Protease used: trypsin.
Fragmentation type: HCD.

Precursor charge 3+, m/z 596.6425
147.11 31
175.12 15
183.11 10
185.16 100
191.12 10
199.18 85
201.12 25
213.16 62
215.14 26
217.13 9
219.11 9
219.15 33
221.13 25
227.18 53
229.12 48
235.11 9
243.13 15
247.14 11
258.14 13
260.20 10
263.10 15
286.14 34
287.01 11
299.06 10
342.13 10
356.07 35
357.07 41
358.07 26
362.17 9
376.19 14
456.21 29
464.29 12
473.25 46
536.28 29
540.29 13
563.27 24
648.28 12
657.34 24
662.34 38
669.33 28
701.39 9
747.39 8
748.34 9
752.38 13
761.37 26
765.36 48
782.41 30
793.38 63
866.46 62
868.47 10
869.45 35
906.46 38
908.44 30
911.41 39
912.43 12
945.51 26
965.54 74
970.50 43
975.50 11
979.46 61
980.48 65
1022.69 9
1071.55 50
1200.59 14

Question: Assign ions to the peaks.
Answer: {"175.12": "y1", "201.12": "a2", "229.12": "b2", "376.19": "b3", "536.28": "y9²⁺", "540.29": "y4", "657.34": "y11²⁺", "669.33": "y5", "782.41": "y6", "869.45": "y7", "970.50": "y8", "1071.55": "y9", "1200.59": "y10"}

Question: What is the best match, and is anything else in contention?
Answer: IDFVLETTSIEHVER, near certain

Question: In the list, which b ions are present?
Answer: b2 and b3.

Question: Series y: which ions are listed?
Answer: y1, y4, y5, y6, y7, y8, y9, y10 and y11.

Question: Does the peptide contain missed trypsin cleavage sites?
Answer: None present.

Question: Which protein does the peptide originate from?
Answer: Threonine ammonia-lyase (AZI86_17625, A0A150WEK5, Bdellovibrio bacteriovorus), residues 380 to 394 (other genes whose proteins hold it: 1).